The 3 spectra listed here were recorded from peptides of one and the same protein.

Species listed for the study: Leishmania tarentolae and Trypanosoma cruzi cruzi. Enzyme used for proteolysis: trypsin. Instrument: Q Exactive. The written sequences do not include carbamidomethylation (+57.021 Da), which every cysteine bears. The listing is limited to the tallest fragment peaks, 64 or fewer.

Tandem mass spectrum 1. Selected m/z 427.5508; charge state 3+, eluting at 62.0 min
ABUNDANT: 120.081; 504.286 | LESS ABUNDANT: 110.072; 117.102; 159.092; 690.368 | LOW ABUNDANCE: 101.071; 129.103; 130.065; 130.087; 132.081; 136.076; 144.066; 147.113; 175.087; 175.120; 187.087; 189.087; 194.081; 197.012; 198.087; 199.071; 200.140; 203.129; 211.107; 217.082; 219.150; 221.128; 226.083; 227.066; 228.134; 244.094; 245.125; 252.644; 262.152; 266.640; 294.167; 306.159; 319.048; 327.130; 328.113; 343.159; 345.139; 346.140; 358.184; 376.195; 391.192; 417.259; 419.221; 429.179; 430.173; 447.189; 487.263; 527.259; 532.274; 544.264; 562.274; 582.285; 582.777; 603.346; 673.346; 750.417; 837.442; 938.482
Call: VQDTFWSNRK (0.99)
Matched peaks: 101.071 (imm(Q)), 120.081 (imm(F)), 129.103 (y1-H2O), 130.087 (y1-NH3), 147.113 (y1), 159.092 (imm(W)), 189.087 (int DT-CO), 199.071 (int DT-H2O), 200.140 (a2), 211.107 (b2-NH3), 217.082 (int DT), 228.134 (b2), 244.094 (int QD), 252.644 (y4 2+), 327.130 (int QDT-H2O), 343.159 (b3), 345.139 (int QDT), 358.184 (int SNR), 417.259 (y3), 419.221 (y6 2+), 487.263 (y4-NH3), 504.286 (y4), 527.259 (y8 2+), 544.264 (int WSNR), 582.285 (y9-H2O 2+), 582.777 (y9-NH3 2+), 673.346 (y5-NH3), 690.368 (y5), 837.442 (y6), 938.482 (y7)
Likely interfering peptide: RHTHFVLESR, charge 3, m/z 427.90; its peaks: 175.120 (y1), 262.152 (y2), 294.167 (b2), 391.192 (y3), 532.274 (b4), 603.346 (y5), 750.417 (y6)

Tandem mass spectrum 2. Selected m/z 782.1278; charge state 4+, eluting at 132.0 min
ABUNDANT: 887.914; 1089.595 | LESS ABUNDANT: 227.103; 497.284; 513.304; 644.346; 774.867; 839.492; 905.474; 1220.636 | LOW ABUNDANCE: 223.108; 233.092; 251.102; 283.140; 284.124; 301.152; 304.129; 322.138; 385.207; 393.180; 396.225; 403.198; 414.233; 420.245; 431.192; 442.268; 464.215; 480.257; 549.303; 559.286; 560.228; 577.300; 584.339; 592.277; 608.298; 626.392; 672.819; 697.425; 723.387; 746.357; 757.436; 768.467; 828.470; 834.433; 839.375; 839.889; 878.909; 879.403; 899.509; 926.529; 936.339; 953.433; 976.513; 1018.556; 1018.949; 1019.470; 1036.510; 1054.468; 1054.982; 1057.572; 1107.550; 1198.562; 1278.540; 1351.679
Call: YSAAALKEALAMMPEGFETCDVSRPPQR (0.99)
Matched peaks: 223.108 (a2), 227.103 (int PE), 233.092 (b2-H2O), 251.102 (b2), 284.124 (int PEG), 301.152 (int SAAA), 304.129 (b3-H2O), 322.138 (b3), 385.207 (int EALA), 393.180 (b4), 420.245 (y7 2+), 431.192 (int PEGF), 442.268 (int ALKE), 464.215 (b5), 480.257 (y4-NH3), 497.284 (y4), 549.303 (a6), 559.286 (b6-H2O), 577.300 (b6), 592.277 (y15 3+), 608.298 (y10 2+), 672.819 (y11 2+), 723.387 (y6-NH3), 746.357 (y12 2+), 774.867 (y13 2+), 834.433 (b8), 839.375 (y14 2+), 839.492 (y7), 878.909 (y15-H2O 2+), 879.403 (y15-NH3 2+), 887.914 (y15 2+), 905.474 (b9), 953.433 (y16 2+), 1018.556 (b10), 1018.949 (y17 2+), 1054.468 (y18 2+), 1089.595 (b11), 1198.562 (y10-NH3), 1220.636 (b12), 1351.679 (b13)

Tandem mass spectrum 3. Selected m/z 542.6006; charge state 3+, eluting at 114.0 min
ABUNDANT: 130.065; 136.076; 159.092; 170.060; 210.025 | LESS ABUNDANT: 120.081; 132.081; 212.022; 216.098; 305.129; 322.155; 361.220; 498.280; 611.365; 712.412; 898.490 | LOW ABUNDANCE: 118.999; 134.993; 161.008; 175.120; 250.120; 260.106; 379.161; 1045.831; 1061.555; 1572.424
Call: WYTNYWTLHSVR (0.99)
Matched peaks: 136.076 (imm(Y)), 159.092 (imm(W)), 175.120 (y1), 216.098 (int TN), 322.155 (a2), 361.220 (y3), 379.161 (int YTN), 498.280 (y4), 611.365 (y5), 712.412 (y6), 898.490 (y7), 1061.555 (y8)

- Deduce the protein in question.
  Uncharacterized protein (LtaPh_2824300, A0A640KLN4, Leishmania tarentolae).

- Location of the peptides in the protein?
  YSAAALKEALAMMPEGFETCDVSRPPQR (78-105), WYTNYWTLHSVR (117-128), VQDTFWSNRK (201-210).

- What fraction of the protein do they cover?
  Coverage by residue: 50 of 244 (20%).